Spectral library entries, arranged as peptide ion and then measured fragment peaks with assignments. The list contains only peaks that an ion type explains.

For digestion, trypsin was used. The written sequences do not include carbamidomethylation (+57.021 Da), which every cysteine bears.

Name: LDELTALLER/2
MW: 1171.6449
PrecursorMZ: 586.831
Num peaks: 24
102.055 12 immonium E
175.119 29 y1
187.143 4 internal LT-CO
197.128 6 internal LT-H2O
201.124 34 a2
215.139 11 internal LT
229.118 67 b2
243.133 7 internal EL
245.077 18 internal DE
286.176 5 internal LTA
287.133 4 y2-NH3
304.161 8 y2
330.167 6 a3
340.150 4 b3-H2O
358.160 42 b3
417.245 17 y3
530.328 22 y4
601.366 40 y5
702.413 100 y6
815.499 46 y7
926.524 5 y8-H2O
944.540 36 y8
1041.564 5 y9-H2O
1059.563 29 y9
Conf.: 99%